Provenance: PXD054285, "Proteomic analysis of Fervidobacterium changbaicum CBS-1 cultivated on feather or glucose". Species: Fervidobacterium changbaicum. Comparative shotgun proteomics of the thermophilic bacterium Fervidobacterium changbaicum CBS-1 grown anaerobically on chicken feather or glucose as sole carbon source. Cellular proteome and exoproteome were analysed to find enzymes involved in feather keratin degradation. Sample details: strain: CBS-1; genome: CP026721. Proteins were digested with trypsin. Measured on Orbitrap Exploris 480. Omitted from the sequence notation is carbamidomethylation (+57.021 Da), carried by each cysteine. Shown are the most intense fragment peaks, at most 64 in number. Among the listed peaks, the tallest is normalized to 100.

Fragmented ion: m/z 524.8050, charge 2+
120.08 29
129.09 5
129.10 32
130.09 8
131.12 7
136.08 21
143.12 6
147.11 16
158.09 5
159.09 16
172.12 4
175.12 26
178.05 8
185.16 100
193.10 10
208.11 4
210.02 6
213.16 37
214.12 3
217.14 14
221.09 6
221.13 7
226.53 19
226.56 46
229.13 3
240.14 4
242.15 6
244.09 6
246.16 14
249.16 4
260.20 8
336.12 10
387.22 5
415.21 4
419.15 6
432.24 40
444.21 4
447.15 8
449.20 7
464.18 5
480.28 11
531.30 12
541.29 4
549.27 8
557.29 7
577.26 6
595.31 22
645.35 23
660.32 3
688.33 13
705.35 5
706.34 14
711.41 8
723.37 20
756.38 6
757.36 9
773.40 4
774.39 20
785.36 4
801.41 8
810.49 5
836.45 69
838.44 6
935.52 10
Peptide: LVLQDGYLK - 0.99
Modifications: none
Chemical formula: C49H81N11O14
Calculated mass: 1047.5964 Da
Explained intensity: 46%
Bonds covered: 7 of 8
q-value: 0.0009
Observed mass: 1047.595 Da
Peak annotations: 129.10 = y1-H2O, 130.09 = y1-NH3, 136.08 = imm(Y), 147.11 = y1, 185.16 = a2, 213.16 = b2, 260.20 = y2, 336.12 = int DGY, 449.20 = int DGYL, 464.18 = int QDGY, 480.28 = y4, 595.31 = y5, 705.35 = y6-H2O, 706.34 = y6-NH3, 723.37 = y6, 836.45 = y7, 935.52 = y8
Likely co-fragmented peptide: MLKEEGIENVWAR, 3+, precursor 525.60. Ions: 175.12 = y1, 246.16 = y2, 432.24 = y3, 531.30 = y4, 645.35 = y5, 688.33 = b6, 774.39 = y6